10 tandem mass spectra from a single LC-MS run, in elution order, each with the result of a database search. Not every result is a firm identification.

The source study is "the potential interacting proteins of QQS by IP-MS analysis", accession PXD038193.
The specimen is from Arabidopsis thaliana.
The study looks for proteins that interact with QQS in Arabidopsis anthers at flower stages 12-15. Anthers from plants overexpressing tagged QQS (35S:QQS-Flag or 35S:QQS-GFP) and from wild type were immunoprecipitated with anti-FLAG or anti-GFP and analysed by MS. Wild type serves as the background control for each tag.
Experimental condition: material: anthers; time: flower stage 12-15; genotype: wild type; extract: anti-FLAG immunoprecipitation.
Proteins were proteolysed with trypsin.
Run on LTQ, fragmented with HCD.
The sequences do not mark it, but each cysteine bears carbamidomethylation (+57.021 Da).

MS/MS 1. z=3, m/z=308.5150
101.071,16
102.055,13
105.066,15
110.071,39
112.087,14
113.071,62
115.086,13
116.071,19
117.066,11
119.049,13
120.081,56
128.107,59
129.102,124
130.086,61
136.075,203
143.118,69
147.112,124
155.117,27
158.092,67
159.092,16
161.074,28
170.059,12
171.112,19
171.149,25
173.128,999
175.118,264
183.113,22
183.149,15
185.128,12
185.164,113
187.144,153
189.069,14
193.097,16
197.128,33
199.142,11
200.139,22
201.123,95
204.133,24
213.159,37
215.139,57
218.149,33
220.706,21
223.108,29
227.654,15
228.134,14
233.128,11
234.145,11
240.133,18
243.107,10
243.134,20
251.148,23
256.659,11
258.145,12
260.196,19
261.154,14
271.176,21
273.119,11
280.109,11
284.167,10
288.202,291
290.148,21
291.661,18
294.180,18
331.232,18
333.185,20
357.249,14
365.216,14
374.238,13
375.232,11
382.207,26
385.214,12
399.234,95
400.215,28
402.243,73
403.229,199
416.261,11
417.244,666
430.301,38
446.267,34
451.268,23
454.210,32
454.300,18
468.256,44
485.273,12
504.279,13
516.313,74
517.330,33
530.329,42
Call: GSLVVPSHK, probability 60%; alternatively LFFLIDR, probability 10%
More than one sequence is compatible with the scan.
Interpreted peaks, assuming the first:
mz,ion
110.071,immonium H
117.066,a2
129.102,y1-H2O
130.086,y1-NH3
147.112,y1
240.133,b3-H2O
258.145,b3
284.167,y2
468.256,y4

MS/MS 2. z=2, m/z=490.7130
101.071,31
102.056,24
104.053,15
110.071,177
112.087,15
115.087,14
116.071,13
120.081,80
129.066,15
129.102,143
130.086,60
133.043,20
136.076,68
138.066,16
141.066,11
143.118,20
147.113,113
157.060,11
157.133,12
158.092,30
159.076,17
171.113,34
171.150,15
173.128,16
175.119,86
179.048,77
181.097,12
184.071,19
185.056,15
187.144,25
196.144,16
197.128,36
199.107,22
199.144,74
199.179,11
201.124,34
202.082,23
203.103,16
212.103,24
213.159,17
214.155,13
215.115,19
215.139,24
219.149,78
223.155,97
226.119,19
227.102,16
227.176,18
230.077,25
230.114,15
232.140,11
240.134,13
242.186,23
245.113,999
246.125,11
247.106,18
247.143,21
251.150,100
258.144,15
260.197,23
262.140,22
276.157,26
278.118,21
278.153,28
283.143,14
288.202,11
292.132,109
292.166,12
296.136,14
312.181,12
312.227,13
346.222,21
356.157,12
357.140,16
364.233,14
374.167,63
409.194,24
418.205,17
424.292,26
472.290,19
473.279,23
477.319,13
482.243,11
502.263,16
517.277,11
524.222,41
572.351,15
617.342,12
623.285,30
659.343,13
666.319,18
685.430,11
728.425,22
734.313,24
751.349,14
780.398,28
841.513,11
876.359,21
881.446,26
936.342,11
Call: NDQVDMMK, probability 90%
Interpreted peaks:
mz,ion
101.071,immonium Q
104.053,immonium M
129.102,y1-H2O
130.086,y1-NH3
147.113,y1
202.082,a2
230.077,b2
278.153,y2
409.194,y3
524.222,y4
623.285,y5
751.349,y6

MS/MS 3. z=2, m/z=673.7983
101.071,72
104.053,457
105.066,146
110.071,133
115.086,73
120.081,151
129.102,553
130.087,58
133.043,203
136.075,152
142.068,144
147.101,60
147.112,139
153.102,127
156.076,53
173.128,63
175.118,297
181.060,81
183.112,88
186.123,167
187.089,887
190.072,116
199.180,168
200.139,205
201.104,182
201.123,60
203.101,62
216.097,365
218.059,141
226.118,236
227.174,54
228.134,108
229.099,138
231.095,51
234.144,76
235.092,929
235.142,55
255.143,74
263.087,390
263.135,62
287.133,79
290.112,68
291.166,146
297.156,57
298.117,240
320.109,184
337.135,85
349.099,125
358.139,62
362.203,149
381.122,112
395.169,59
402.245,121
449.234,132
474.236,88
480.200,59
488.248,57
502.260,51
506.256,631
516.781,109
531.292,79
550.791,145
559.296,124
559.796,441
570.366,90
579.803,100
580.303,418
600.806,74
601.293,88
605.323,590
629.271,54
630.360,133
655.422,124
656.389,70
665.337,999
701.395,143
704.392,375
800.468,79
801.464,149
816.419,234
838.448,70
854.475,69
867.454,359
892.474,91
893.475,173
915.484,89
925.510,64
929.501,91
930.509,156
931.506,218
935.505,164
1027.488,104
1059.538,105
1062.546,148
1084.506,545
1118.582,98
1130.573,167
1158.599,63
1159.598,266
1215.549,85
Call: MMGCYVVGSAGSK, probability 99%
Interpreted peaks:
mz,ion
104.053,immonium M
129.102,y1-H2O
130.087,y1-NH3
133.043,immonium C(cam)
136.075,immonium Y
147.112,y1
216.097,int(GSA)
234.144,y2
235.092,a2
263.087,b2
291.166,y3
320.109,b3
349.099,int(MGC)
362.203,y4
381.122,int(GCY)
449.234,y5
488.248,y6-H2O
506.256,y6
605.323,y7
704.392,y8
867.454,y9
1027.488,y10
1084.506,y11
1215.549,y12

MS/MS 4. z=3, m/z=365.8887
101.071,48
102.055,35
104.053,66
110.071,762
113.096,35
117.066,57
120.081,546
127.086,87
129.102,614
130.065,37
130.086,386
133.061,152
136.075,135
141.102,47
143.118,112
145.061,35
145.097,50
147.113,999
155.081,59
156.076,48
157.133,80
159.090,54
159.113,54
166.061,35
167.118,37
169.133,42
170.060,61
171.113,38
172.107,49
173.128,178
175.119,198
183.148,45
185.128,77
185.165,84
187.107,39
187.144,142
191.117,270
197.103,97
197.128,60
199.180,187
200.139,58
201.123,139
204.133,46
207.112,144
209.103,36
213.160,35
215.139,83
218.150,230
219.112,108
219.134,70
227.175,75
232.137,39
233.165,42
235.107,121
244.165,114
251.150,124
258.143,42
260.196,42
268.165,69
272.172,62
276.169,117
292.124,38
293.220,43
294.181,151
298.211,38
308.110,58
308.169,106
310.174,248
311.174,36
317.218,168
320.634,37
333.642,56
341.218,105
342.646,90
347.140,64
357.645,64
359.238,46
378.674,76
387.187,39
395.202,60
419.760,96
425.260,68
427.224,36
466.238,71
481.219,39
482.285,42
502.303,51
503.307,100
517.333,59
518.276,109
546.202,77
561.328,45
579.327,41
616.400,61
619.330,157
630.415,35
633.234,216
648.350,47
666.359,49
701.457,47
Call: SGLHALSIVAK, probability 99%
Interpreted peaks:
mz,ion
110.071,immonium H
117.066,a2
129.102,y1-H2O
130.086,y1-NH3
145.061,b2
147.113,y1
159.113,y3^2+
200.139,y2-H2O
201.123,y2-NH3
218.150,y2
258.143,b3
308.169,int(GLH)
317.218,y3
395.202,b4
419.760,y8^2+
466.238,b5
517.333,y5
579.327,b6
630.415,y6
648.350,b7-H2O
666.359,b7
701.457,y7

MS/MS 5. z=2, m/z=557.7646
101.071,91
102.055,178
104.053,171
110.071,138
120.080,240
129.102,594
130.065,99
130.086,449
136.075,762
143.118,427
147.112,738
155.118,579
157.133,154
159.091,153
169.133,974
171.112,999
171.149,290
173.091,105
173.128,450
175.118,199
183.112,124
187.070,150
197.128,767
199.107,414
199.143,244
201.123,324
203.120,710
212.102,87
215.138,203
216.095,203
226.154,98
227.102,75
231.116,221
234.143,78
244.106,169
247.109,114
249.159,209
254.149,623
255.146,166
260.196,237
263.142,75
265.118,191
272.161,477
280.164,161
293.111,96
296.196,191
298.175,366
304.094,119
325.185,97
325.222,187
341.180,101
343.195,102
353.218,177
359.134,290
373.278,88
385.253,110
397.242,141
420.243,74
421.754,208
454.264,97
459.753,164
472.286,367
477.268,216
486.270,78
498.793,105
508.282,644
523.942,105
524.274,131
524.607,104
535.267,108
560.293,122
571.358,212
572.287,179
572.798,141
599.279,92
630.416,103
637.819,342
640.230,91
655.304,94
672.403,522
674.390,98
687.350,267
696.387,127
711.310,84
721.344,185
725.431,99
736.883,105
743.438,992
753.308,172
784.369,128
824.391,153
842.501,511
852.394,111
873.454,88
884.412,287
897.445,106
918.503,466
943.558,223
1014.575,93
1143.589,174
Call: VMYWDSVSK, probability 99%
Interpreted peaks:
mz,ion
104.053,immonium M
129.102,y1-H2O
130.086,y1-NH3
136.075,immonium Y
147.112,y1
159.091,immonium W
203.120,a2
231.116,b2
234.143,y2
420.243,y4
535.267,y5
721.344,y6
884.412,y7
Likely co-fragmented peptide: TPVVMGDEPDKEILK, 3+, precursor 557.63. Ions: b2 199.107, y2 260.196, b3 298.175, y3 373.278, b4 397.242, y5 630.416, y10 1143.589

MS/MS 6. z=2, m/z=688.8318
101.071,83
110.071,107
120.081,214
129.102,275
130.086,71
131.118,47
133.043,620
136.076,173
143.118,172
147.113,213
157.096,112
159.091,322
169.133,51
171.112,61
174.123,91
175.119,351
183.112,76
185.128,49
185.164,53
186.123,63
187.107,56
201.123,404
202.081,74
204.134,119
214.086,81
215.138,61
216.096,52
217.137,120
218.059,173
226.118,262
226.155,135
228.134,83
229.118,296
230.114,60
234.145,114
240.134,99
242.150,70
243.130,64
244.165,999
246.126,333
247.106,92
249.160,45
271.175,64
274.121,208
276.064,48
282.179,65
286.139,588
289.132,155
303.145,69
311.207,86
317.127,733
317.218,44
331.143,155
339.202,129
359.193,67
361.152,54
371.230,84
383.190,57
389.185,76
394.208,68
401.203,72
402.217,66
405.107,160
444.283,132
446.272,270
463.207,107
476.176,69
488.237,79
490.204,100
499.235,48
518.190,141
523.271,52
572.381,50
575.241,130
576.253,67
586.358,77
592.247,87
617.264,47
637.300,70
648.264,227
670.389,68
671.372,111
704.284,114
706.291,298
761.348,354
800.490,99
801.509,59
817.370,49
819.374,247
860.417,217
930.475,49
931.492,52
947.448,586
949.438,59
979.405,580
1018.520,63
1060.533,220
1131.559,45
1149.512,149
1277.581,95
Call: VGCLSVLCEDPK, probability 99%
Interpreted peaks:
mz,ion
129.102,a2
130.086,y1-NH3
133.043,immonium C(cam)
147.113,y1
157.096,b2
226.155,y2-H2O
244.165,y2
289.132,a3
317.127,b3
331.143,int(GCL)
359.193,y3
361.152,int(CLS)
405.107,int(CED)
488.237,y4
499.235,b5-H2O
518.190,int(LCED)
648.264,y5
761.348,y6
860.417,y7
947.448,y8
1060.533,y9
1277.581,y11

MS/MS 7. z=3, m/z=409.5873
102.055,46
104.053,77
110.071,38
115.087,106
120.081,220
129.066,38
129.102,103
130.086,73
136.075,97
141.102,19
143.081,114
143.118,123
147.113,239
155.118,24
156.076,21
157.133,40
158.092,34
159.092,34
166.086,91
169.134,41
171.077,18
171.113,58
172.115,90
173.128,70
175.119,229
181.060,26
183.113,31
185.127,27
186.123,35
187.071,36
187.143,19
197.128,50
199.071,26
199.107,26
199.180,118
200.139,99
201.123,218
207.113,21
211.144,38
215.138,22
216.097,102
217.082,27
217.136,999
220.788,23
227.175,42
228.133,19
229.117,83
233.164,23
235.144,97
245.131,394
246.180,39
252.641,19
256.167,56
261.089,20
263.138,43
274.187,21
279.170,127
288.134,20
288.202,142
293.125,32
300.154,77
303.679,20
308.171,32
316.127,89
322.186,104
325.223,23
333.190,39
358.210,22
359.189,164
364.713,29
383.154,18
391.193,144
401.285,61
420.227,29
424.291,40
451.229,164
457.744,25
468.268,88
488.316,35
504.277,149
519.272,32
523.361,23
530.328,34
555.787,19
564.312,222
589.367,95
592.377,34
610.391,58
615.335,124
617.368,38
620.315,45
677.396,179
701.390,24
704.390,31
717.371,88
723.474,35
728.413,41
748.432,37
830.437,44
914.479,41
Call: KPVVVSILSER, probability 90%
Interpreted peaks:
mz,ion
102.055,immonium E
158.092,y1-NH3
175.119,y1
252.641,y4^2+
325.223,b3
391.193,y3
424.291,b4
504.277,y4
523.361,b5
592.377,b6-H2O
610.391,b6
704.390,y6
723.474,b7
Likely co-fragmented peptide: AALLEFR, 2+, precursor 410.24. Ions: b2 143.081, b3 256.167, y2 322.186, y3 451.229, y4 564.312, y5 677.396, y6 748.432

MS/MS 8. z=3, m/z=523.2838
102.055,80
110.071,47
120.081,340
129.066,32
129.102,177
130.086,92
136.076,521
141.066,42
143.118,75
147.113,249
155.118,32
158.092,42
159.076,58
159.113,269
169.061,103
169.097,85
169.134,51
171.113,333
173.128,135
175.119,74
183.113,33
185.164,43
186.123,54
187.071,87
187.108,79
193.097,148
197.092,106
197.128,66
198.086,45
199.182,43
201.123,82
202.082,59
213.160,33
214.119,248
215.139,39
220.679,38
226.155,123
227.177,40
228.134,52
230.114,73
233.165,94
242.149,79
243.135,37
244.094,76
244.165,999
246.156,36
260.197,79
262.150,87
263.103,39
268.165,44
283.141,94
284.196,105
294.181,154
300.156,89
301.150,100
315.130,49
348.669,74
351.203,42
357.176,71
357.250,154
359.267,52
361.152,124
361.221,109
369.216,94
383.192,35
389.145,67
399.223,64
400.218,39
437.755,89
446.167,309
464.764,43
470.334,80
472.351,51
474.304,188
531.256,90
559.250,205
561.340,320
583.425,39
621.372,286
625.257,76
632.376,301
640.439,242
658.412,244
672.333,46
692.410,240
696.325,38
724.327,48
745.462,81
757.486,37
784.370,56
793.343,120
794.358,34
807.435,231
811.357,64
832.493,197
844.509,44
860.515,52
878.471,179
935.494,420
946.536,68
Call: SVEHDGVSVGEIVLK, probability 90%
Interpreted peaks:
mz,ion
102.055,immonium E
110.071,immonium H
129.102,y1-H2O
130.086,y1-NH3
147.113,y1
159.113,a2
169.097,b2-H2O
187.108,b2
260.197,y2
359.267,y3
472.351,y4
625.257,b6
658.412,y6
724.327,b7
757.486,y7
793.343,b8-H2O
811.357,b8
844.509,y8

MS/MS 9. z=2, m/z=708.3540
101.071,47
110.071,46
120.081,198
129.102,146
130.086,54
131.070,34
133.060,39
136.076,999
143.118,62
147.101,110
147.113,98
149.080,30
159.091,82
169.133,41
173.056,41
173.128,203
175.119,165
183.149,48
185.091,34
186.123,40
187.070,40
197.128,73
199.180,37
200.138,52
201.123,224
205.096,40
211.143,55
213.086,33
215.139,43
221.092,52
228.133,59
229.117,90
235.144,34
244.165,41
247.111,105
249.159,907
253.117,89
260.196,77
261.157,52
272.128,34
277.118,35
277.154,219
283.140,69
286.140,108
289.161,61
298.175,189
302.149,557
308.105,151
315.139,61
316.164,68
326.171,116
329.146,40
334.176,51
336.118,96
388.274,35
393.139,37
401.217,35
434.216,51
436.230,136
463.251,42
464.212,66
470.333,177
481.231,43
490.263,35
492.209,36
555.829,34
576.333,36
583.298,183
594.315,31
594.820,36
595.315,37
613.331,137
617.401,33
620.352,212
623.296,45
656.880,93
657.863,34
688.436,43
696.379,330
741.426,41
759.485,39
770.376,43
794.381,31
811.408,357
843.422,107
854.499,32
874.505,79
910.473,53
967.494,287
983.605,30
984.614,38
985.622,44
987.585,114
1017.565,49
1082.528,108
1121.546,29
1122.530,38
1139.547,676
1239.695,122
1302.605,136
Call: IYGDGVDLFFNR, probability 99%
Interpreted peaks:
mz,ion
120.081,immonium F
136.076,immonium Y
173.056,int(GD)
175.119,y1
201.123,int(DL-CO)
221.092,int(YG)
229.117,int(DL)
249.159,a2
261.157,int(LF)
277.154,b2
289.161,y2
316.164,b3-H2O
329.146,int(GDGV)
334.176,b3
336.118,int(YGD)
393.139,int(YGDG)
436.230,y3
583.298,y4
696.379,y5
794.381,y6-NH3
811.408,y6
910.473,y7
967.494,y8
1082.528,y9
1121.546,y10-H2O
1122.530,y10-NH3
1139.547,y10
1302.605,y11

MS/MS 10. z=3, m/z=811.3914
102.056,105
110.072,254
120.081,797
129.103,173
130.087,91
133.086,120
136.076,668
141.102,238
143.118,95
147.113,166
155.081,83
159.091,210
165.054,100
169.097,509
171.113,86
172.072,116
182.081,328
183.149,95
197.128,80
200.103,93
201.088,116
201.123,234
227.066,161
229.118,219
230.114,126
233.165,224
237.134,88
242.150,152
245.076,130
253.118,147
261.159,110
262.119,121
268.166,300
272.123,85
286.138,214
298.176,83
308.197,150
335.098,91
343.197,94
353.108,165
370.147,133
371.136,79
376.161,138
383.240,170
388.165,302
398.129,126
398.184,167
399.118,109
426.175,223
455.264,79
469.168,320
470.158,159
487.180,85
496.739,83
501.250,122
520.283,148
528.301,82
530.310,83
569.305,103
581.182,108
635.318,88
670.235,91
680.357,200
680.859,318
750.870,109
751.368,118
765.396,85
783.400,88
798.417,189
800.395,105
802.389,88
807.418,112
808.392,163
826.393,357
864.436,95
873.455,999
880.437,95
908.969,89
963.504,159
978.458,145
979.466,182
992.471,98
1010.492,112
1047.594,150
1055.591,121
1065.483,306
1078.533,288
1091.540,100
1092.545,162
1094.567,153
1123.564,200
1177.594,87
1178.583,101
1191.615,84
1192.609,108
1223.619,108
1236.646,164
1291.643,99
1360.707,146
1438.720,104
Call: EDGNAEAPPIFNVDGVNYFHVK, probability 99%
Interpreted peaks:
mz,ion
102.056,a1
110.072,immonium H
120.081,immonium F
129.103,y1-H2O
130.087,y1-NH3
136.076,immonium Y
147.113,y1
227.066,b2-H2O
245.076,b2
272.123,int(AEA)
308.197,int(PPI)
383.240,y3
398.129,b4-H2O
399.118,b4-NH3
455.264,int(PPIF)
469.168,b5-H2O
470.158,b5-NH3
487.180,b5
530.310,y4
569.305,int(PPIFN)
670.235,b7-NH3
807.418,y6
873.455,y15^2+
908.969,y16^2+
963.504,y8
1078.533,y9
1177.594,y10
1291.643,y11
1438.720,y12
Likely co-fragmented peptide: VEGLETLDYLDNLK, 2+, precursor 811.42. Ions: b2 229.118, b3 286.138, y7 880.437, y9 1094.567, y10 1223.619